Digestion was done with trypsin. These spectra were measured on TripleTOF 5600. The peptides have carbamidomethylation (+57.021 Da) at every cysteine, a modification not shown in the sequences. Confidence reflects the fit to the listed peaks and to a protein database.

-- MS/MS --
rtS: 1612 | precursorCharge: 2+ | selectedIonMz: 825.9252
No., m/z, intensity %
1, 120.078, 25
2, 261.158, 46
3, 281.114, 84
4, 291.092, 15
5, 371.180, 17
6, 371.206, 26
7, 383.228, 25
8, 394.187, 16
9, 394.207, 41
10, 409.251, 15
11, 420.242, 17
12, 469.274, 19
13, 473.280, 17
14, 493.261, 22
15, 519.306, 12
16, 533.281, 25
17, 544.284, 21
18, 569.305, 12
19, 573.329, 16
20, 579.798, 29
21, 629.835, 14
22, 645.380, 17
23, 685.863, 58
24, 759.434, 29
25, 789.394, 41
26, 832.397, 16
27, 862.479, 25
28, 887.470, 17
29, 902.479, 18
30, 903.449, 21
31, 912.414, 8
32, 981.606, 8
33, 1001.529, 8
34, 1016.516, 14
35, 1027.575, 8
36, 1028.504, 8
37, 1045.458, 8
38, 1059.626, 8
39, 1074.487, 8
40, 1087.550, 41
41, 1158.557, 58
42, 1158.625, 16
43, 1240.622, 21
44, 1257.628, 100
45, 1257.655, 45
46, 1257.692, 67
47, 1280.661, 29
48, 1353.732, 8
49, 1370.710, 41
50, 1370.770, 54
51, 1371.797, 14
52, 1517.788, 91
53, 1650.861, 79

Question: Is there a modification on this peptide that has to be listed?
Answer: No.

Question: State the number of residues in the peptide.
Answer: 16 residues long.

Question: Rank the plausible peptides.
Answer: AALDPTGYLNAAVLFD
How sure: firm, 99%

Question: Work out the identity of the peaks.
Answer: {"281.114": "y2", "394.207": "y3", "493.261": "y4", "569.305": "b6", "789.394": "b8", "862.479": "y8", "902.479": "b9", "1016.516": "b10", "1087.550": "b11", "1158.557": "b12", "1240.622": "b13-17", "1257.655": "b13", "1280.661": "y12", "1353.732": "b14-17", "1370.710": "b14", "1517.788": "b15"}

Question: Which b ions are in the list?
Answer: b6, b8, b9, b10, b11, b12, b13, b14 and b15.